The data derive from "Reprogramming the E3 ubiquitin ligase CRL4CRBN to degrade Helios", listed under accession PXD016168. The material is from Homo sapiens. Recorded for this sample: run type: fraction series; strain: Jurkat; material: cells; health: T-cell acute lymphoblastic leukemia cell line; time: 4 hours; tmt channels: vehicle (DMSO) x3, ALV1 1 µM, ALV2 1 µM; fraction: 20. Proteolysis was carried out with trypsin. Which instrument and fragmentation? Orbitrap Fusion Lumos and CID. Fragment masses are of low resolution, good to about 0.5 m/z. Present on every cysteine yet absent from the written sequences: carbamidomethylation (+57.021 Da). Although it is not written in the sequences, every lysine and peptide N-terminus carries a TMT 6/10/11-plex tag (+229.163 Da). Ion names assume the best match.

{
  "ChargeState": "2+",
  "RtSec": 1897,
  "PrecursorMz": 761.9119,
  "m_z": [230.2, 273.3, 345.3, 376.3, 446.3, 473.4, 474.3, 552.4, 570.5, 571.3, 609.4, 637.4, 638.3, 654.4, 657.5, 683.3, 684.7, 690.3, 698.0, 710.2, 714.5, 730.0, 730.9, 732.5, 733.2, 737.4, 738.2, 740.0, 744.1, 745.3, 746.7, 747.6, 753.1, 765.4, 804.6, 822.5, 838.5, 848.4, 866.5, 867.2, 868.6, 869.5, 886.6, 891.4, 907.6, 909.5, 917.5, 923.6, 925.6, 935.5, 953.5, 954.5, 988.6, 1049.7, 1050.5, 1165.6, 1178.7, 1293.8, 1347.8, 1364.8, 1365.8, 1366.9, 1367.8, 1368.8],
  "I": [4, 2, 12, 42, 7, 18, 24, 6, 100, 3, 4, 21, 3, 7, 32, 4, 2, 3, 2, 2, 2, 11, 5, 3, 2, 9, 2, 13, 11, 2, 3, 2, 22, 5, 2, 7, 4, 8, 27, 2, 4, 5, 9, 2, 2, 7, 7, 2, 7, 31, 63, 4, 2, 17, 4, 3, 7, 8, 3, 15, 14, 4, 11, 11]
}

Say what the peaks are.
376.3 is y1 +K; 473.4 is y2 +P; 570.5 is y3 +P; 657.5 is y4 +S; 886.6 is y6 +QT; 1049.7 is y7 +Y; 1178.7 is y8 +E; 345.3 is b1 +D; 474.3 is b2 +E; 637.4 is b3 +Y; 765.4 is b4 +Q; 866.5 is b5 +T; 953.5 is b6 +S; 1050.5 is b7 +P; 552.4 is y3-H2O; 868.6 is y6-H2O; 869.5 is y6-NH3; 848.4 is b5-H2O; 935.5 is b6-H2O; 446.3 is a2; 609.4 is a3; 737.4 is a4; 838.5 is a5; 925.6 is a6; 753.1 is precursor-H2O^2; 571.3 is y3+i; 638.3 is b3+i; 954.5 is b6+i

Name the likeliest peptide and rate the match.
DEYQTSPPK (99%)

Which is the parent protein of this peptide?
Microtubule-actin cross-linking factor 1, isoforms 1/2/3/4/5 (MACF1, Q9UPN3), residues 2001 to 2009.

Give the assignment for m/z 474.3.
The peak at m/z 474.3 is b2: the first 2 residues (DE), charge 1+.

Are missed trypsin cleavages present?
The peptide contains none.

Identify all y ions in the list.
y1, y2, y3, y4, y6, y7 and y8.